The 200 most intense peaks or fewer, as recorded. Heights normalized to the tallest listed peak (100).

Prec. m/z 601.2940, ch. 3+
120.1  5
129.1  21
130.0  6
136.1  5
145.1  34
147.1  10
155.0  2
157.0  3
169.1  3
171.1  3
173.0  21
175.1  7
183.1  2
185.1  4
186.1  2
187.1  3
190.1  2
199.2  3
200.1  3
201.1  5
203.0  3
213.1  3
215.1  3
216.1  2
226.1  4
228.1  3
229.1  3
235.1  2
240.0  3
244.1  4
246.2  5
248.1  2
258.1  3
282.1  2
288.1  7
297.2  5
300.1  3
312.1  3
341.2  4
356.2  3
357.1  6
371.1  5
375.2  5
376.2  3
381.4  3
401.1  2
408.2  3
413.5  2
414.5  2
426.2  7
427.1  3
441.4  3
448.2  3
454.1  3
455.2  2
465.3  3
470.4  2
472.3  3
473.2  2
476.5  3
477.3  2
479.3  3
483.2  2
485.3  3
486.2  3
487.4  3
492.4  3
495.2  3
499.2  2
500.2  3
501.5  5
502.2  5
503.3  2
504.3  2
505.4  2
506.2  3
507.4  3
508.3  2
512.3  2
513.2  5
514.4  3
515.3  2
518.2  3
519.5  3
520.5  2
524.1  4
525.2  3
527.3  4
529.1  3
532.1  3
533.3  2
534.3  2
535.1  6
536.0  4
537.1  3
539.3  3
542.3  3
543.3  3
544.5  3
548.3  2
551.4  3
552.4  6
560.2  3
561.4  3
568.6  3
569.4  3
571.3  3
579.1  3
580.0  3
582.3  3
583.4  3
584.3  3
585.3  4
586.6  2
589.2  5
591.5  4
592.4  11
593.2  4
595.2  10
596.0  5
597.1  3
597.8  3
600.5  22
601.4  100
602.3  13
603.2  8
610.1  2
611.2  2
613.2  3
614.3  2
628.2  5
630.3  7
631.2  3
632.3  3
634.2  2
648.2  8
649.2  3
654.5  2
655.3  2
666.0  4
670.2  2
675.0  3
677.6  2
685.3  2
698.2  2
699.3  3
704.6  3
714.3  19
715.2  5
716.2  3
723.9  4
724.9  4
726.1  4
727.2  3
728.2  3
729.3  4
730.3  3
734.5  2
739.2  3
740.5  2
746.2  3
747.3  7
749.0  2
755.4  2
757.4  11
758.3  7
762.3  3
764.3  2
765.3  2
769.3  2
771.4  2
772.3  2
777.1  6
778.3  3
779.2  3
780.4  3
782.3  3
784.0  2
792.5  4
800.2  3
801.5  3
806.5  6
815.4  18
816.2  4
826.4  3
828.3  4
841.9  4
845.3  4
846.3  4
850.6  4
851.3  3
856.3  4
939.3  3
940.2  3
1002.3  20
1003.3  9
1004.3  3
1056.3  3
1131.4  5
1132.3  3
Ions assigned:
y1 147.1
y2 246.2
y3 375.2
y5 648.2
y8 1002.3
y11++ 666.0
y14++ 815.4
b2 173.0
b3 288.1
b8 800.2
b10++ 513.2
y1-H2O 129.1
y2-H2O 228.1
y4-NH3 518.2
b2-H2O 155.0
b5-H2O 454.1
a2 145.1
y12++ or b13++ 714.3
precursor-H2O+++ 595.2
y5 M+1 649.2
y8 M+1 1003.3
Top hit: TADSPAKEPQEIC[Carbamidomethyl]EVK, confident
Calculated monoisotopic mass: 1800.8564 Da
Error: +2.1 ppm
Intensity explained: 23%
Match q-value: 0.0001
Measured neutral mass: 1800.860 Da

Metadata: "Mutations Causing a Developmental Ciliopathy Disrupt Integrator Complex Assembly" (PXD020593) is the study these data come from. The study's record names Drosophila melanogaster and Homo sapiens. Experimental condition: strain: S2. Enzyme used for proteolysis: trypsin. Acquisition was done on Orbitrap Fusion. Fragment masses are of low resolution, good to about 0.5 m/z.